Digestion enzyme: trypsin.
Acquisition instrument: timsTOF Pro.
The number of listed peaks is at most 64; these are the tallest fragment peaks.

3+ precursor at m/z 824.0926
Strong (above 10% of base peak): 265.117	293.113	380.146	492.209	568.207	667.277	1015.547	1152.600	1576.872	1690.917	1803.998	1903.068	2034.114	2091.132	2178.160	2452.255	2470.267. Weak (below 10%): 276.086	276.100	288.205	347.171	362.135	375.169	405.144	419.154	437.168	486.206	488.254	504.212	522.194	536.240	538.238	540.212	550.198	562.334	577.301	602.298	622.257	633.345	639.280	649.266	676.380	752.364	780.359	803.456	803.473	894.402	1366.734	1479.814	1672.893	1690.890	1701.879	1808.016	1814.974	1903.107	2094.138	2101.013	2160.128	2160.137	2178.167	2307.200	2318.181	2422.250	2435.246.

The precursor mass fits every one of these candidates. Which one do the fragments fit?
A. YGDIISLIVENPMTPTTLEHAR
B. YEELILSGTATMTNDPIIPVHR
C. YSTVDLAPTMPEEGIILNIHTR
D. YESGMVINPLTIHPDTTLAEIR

Answer D: YESGMVINPLTIHPDTTLAEIR. Series b and y, matched ions: 1 for A, 3 for B, 1 for C and 22 for D.

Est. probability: 99%
Fragment matches:
y20+ 2178.160
y16+ 1803.998
y17+ 1903.068
y14+ 1576.872
y15+ 1690.917
prec+ 2470.267
y19+ 2091.132
y9+ 1015.547
y18+ 2034.114
b2+ 293.113
b6+ 667.277
a2+ 265.117
b5+ 568.207
y10+ 1152.600
b3+ 380.146
y21+ 2307.200
b7+ 780.359
int SGMV 375.169
a5+ 540.212
y12+ 1366.734
b5-H2O+ 550.198
y20-H2O+ 2160.137
a6+ 639.280
int SGM 276.100
b8+ 894.402
b6-H2O+ 649.266
int PLTIH 562.334
y15-H2O+ 1672.893
int ESGM 405.144
b3-H2O+ 362.135
b4-H2O+ 419.154
b4+ 437.168
y2+ 288.205
y7+ 803.456
a7+ 752.364
y11++ 633.345
y13+ 1479.814